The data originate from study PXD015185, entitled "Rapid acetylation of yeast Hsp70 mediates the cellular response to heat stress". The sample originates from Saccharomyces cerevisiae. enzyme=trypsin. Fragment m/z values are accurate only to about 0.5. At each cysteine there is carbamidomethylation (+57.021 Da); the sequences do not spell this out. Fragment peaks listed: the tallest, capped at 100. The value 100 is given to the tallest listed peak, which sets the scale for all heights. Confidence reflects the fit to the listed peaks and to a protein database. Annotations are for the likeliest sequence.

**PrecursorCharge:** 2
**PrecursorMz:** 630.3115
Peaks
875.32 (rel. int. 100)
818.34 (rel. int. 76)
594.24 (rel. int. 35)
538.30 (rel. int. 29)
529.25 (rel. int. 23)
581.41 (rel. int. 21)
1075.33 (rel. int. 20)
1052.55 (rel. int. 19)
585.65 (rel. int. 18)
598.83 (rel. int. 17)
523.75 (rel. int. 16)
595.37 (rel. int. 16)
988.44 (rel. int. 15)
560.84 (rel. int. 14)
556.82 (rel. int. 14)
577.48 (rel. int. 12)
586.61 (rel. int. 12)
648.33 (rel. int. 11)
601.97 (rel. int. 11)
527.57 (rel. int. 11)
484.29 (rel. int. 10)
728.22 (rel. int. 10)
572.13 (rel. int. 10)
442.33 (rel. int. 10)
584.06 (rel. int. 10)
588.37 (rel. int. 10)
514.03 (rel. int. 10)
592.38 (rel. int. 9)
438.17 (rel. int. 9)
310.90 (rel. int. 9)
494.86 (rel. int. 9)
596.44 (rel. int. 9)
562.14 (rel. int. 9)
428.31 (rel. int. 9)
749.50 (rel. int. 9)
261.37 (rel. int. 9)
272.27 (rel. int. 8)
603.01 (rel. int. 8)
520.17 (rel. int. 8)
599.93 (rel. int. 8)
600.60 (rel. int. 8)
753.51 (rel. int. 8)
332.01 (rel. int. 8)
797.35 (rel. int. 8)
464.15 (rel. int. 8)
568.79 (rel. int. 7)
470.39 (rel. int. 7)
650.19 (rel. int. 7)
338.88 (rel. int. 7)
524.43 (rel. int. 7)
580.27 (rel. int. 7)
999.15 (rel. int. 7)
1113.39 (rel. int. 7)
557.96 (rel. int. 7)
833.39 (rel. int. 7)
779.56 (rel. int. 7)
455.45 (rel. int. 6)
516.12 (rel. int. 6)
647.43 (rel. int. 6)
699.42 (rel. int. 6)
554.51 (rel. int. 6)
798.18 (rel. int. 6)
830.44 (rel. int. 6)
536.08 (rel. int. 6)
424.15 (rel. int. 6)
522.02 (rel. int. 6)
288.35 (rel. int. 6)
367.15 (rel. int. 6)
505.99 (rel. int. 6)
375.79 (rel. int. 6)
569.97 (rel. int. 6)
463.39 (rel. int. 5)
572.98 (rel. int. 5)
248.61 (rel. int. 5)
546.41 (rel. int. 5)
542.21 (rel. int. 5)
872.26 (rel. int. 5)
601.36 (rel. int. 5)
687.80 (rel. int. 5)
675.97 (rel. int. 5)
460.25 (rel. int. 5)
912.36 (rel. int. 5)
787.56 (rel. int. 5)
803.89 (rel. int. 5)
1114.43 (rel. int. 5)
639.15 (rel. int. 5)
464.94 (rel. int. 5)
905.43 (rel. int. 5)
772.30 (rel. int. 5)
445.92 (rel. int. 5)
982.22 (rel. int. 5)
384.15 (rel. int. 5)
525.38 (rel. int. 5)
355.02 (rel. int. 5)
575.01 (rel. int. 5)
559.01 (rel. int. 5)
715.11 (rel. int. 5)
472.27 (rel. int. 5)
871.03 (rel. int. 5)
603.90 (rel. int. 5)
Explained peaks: 592.38: y5, 818.34: y7, 875.32: y8, 438.17: y8++, 988.44: y9, 494.86: y9++, 538.30: y10++, 272.27: b3, 442.33: b5, 797.35: b8, 367.15: b4-H2O, 424.15: b5-H2O
Top candidate: ALSLGPEESDNK 99%
PTMs: none
Molecular formula: C52H86N14O22
Monoisotopic mass: 1258.6041 Da
Matched intensity: 28%
Bond coverage: 6 of 11
Source protein: Uncharacterized protein JIP4 (JIP4, Q03361)
Residues: 358-369
Protein's organism: Saccharomyces cerevisiae
Precursor neutral mass: 1258.608 Da